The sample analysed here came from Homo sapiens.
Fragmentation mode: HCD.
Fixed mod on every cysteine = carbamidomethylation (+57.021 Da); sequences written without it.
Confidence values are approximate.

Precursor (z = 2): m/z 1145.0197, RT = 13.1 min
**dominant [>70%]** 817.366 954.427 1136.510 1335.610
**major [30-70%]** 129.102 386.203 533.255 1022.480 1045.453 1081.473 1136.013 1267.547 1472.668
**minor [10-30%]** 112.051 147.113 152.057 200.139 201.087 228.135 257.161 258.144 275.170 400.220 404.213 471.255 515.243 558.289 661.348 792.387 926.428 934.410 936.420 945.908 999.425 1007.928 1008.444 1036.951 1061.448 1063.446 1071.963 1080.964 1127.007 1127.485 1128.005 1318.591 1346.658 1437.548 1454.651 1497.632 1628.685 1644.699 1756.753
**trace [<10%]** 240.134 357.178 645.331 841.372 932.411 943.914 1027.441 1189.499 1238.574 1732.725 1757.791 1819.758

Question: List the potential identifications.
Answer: AKAEASSGDHPTDTEMKEEQK
Confidence: 98%

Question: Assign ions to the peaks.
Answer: [(817.37, "b9"), (1136.51, "parent-17^2"), (954.43, "b10"), (1335.61, "y11"), (129.10, "y1-18"), (1136.01, "parent-18^2"), (1472.67, "y12"), (533.26, "y4"), (1022.48, "y8"), (1267.55, "b13"), (386.20, "y3-18"), (1045.45, "y19^2"), (258.14, "y2-17"), (792.39, "y6"), (926.43, "a10"), (1071.96, "b20^2"), (275.17, "y2"), (404.21, "y3"), (1007.93, "b19^2"), (661.35, "y5"), (515.24, "y4-18"), (1063.45, "b20-17^2"), (200.14, "b2"), (1628.69, "b16"), (257.16, "y2-18"), (400.22, "b4"), (999.43, "b19-17^2"), (558.29, "b6"), (1497.63, "b15"), (1756.75, "b17"), (936.42, "b10-18"), (1454.65, "y12-18"), (147.11, "y1"), (934.41, "b18-18^2"), (201.09, "int AE"), (1644.70, "y14"), (1036.95, "y19-17^2"), (471.26, "b5"), (1318.59, "y11-17"), (1238.57, "y10")]

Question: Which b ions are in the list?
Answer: b2, b4, b5, b6, b9, b10, b13, b15, b16, b17, b19 and b20.

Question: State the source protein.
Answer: Peptidyl-prolyl cis-trans isomerase FKBP4 (FKBP4, Q02790), residues 425 to 445.

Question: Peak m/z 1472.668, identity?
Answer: That peak, m/z 1472.668, is y12: the last 12 residues (HPTDTEMKEEQK), charge 1+.